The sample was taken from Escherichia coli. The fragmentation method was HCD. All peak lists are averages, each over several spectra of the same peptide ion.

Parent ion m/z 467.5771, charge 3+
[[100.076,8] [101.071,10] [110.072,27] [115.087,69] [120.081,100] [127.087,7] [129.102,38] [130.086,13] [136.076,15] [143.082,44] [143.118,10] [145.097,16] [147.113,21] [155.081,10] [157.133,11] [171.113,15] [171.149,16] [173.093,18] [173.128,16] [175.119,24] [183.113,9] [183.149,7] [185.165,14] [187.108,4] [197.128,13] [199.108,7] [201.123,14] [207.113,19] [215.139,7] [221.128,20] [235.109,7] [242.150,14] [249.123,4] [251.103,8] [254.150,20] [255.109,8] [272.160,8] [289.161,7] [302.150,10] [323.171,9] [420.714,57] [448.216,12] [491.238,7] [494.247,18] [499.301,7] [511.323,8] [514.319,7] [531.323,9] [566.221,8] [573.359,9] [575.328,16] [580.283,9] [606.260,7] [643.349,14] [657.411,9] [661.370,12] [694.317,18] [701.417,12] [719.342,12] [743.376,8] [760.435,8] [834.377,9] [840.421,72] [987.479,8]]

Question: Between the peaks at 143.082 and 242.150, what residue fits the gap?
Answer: A difference of 99.068 is observed; it matches valine (V), residue mass 99.068.

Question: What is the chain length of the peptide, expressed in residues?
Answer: Peptide length = 12 residues.

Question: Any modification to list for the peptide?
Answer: Yes. Reportable: carbamylation on the N-terminus.

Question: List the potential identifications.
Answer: (+43.01)-VVATFPEDSHKK
Assignment confidence: high

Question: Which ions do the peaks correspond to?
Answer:
- Imm-F, 120.081
- y_7, 840.421
- a_1, 115.087
- y_7++, 420.714
- b_1, 143.082
- y_1-H2O, 129.102
- Imm-H, 110.072
- y_1, 147.113
- int(VAT-H2O), 254.150
- int(TF-CO), 221.128
- y_8++, 494.247
- int(PEDSHK), 694.317
- int(AT), 173.093
- int(AT-CO), 145.097
- int(VA), 171.113
- b_2, 242.150
- y_1-NH3, 130.086
- int(VA-CO), 143.118
- int(AT-H2O), 155.081
- y_10++, 580.283
- y_6, 743.376
- int(VAT), 272.160
- y_8, 987.479
- int(PEDSH), 566.221
- y_4, 499.301
- int(TF), 249.123

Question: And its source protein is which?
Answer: Molybdate-binding protein ModA (modA, P37329), residues 206 to 217.

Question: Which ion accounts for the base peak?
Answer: Peak m/z 120.081 -> Imm-F: the immonium ion of phenylalanine.